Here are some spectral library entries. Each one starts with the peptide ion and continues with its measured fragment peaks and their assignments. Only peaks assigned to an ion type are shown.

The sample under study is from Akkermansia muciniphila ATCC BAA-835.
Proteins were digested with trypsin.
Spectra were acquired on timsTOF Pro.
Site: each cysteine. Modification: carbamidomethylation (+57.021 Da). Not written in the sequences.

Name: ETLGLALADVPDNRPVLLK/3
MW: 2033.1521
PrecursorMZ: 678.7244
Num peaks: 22
326.171 7 b3-H2O
383.191 13 b4-H2O
401.200 7 b4
496.275 13 b5-H2O
514.287 5 b5
526.318 11 y9^2
557.325 7 a6
567.316 16 b6-H2O
569.405 3 y5
575.847 7 y10^2
585.324 11 b6
725.421 30 y13^2
808.958 3 y15-NH3^2
839.534 7 y7
1051.629 25 y9
1265.717 29 y11
1336.752 62 y12
1449.839 53 y13
1520.872 100 y14
1633.956 18 y15
1690.977 49 y16
1804.072 12 y17
Reliability: 99%

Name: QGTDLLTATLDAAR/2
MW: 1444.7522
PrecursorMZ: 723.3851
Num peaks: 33
270.110 2 b3-NH3
287.135 3 b3
317.193 5 y3
359.194 2 y7^2
384.152 5 b4-H2O
385.136 23 b4-NH3
402.159 5 b4
432.219 8 y4
487.246 4 a5
497.236 5 b5-H2O
498.216 23 b5-NH3
515.244 9 b5
545.303 8 y5
571.316 3 y11-H2O^2
600.331 5 a6
610.319 4 b6-H2O
611.299 8 b6-NH3
621.837 2 y12-H2O^2
628.329 10 b6
630.846 1 y12^2
646.347 23 y6
700.362 5 y7-NH3
712.346 5 b7-NH3
717.385 32 y7
729.376 4 b7
782.402 3 b8-H2O
800.411 5 b8
818.431 69 y8
883.441 1 b9-H2O
931.517 21 y9
1044.599 5 y10
1159.622 4 y11
1445.756 100 prec
Reliability: 99%